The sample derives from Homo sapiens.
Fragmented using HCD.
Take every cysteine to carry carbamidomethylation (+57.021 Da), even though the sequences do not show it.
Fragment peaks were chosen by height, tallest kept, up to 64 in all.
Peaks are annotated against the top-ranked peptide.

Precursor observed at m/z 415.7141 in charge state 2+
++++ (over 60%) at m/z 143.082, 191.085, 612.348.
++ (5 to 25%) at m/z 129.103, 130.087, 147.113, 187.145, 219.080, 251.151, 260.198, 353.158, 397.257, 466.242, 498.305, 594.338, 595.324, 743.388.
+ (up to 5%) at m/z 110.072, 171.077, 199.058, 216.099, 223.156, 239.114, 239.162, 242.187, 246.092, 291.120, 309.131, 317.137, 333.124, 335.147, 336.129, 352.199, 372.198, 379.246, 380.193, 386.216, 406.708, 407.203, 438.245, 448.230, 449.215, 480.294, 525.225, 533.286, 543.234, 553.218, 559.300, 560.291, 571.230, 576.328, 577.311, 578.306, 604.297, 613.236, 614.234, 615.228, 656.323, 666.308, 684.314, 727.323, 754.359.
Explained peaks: 147.113 [y(1) +K], 260.198 [y(2) +L], 397.257 [y(3) +H], 498.305 [y(4) +T], 612.348 [y(5) +N], 743.388 [y(6) +M], 372.198 [y(6)++], 219.080 [b(2) +SM], 333.124 [b(3) +N], 571.230 [b(5) +TH], 684.314 [b(6) +L], 129.103 [y(1)-H2O], 130.087 [y(1)-NH3], 242.187 [y(2)-H2O], 379.246 [y(3)-H2O], 480.294 [y(4)-H2O], 594.338 [y(5)-H2O], 595.324 [y(5)-NH3], 553.218 [b(5)-H2O], 666.308 [b(6)-H2O], 191.085 [a(2)], 543.234 [a(5)], 656.323 [a(6)], 406.708 [prec-H2O++], 407.203 [prec-NH3++], 216.099 [int NT], 223.156 [int HL-CO], 239.114 [int TH], 246.092 [int MN], 251.151 [int HL], 335.147 [int NTH-H2O], 352.199 [int THL], 353.158 [int NTH], 466.242 [int NTHL], 110.072 [Imm-H]
What it could be:
1) SMNTHLK [99%]
Modified residues: none
Matched intensity: 72%
Bonds covered: 6 of 6
Species: Homo sapiens